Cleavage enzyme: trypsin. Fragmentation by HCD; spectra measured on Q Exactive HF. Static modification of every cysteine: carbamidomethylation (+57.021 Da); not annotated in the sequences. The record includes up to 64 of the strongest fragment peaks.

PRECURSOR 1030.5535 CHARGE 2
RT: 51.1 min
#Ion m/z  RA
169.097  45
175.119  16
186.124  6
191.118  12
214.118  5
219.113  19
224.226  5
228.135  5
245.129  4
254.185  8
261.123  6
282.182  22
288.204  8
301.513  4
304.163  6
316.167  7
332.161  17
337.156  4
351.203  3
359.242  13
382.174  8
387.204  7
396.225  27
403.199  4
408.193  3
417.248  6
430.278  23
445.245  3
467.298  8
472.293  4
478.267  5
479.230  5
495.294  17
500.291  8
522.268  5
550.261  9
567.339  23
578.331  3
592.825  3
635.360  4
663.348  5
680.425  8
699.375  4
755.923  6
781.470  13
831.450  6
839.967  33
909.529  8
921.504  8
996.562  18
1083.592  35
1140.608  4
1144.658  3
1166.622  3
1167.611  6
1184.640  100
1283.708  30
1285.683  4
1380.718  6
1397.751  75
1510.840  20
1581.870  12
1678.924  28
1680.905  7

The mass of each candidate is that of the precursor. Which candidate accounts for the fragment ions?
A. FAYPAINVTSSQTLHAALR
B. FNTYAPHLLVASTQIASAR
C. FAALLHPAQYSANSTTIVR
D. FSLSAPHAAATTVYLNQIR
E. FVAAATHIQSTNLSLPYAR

Which one? A, FAYPAINVTSSQTLHAALR.

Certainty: high
Fragment assignments: 169.097 PA internal | 175.119 y1+ | 186.124 NV-CO internal | 191.118 a2+ | 214.118 NV internal | 219.113 b2+ | 228.135 IN internal | 261.123 YP internal | 282.182 PAI internal | 288.204 y2+ | 332.161 AYP internal | 359.242 y3+ | 382.174 b3+ | 396.225 PAIN internal | 403.199 AYPA internal | 430.278 y4+ | 445.245 YPAI internal | 479.230 b4+ | 495.294 PAINV internal | 522.268 a5+ | 550.261 b5+ | 567.339 y5+ | 592.825 y11++ | 635.360 a6+ | 663.348 b6+ | 680.425 y6+ | 699.375 y13++ | 755.923 y14++ | 781.470 y7+ | 831.450 y16-NH3++ | 839.967 y16++ | 909.529 y8+ | 921.504 y17++ | 996.562 y9+ | 1083.592 y10+ | 1166.622 y11-H2O+ | 1167.611 y11-NH3+ | 1184.640 y11+ | 1283.708 y12+ | 1380.718 y13-NH3+ | 1397.751 y13+ | 1510.840 y14+ | 1581.870 y15+ | 1678.924 y16+